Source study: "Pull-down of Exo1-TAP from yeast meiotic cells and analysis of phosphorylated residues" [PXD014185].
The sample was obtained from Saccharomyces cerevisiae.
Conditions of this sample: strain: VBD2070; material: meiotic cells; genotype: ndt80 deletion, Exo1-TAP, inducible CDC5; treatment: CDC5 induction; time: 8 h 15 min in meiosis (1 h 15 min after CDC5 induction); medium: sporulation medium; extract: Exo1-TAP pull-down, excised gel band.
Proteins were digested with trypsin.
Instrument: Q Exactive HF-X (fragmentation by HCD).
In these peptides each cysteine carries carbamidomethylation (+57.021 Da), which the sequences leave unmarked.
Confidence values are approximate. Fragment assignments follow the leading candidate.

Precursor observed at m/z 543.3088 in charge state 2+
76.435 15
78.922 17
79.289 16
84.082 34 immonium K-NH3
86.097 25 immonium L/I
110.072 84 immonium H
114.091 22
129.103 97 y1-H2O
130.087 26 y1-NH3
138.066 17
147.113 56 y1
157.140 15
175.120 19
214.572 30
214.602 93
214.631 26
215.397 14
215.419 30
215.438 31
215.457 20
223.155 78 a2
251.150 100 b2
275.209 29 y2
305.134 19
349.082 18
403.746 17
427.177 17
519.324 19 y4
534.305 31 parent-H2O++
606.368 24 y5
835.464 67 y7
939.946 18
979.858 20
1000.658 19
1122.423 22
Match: HLTQSPFKK [0.99]
Modified residues: none
Calculated monoisotopic mass: 1084.6029 Da
Explained intensity: 57%
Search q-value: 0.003
Observed mass: 1084.603 Da
Residues the ladder does not order: H1-L2, T3-Q4, P6-F7